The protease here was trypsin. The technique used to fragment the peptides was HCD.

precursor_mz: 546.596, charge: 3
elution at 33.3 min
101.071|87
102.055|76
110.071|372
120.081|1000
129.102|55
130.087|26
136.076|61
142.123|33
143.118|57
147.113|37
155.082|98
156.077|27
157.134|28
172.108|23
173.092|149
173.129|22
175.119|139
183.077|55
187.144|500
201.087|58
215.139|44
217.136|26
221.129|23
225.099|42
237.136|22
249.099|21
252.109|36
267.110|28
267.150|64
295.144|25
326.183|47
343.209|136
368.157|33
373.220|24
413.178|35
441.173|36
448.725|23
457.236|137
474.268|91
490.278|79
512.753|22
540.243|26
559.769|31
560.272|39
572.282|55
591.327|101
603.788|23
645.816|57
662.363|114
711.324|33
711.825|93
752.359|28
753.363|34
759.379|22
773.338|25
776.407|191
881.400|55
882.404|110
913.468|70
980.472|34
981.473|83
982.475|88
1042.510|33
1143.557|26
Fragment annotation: 102.06: a1, 110.07: imm. H, 120.08: imm. F, 172.11: y3++, 173.09: a2, 175.12: y1, 183.08: b2-H2O, 201.09: b2, 249.10: int. EH-H2O, 252.11: int. HN, 267.11: int. EH, 267.15: int. FF-CO, 295.14: int. FF, 326.18: y3-NH3, 343.21: y3, 368.16: int. TEH, 448.73: y8-NH3++, 457.24: y8++, 490.28: y4, 512.75: y9-H2O++, 572.28: y10++, 591.33: y5, 645.82: y11++, 662.36: y6, 759.38: y7-NH3, 776.41: y7, 913.47: y8, 1042.51: y9, 1143.56: y10
What it could be:
1) EAFFTEHNATFPAR (confidence 99%)
Mods: none
Calculated mass: 1636.7634 Da
Explained intensity: 61%
Backbone bonds with an ion: 11 of 13
Cleavage: one end was not made by the enzyme
Residues the ladder does not order: E1-A2, P12-A13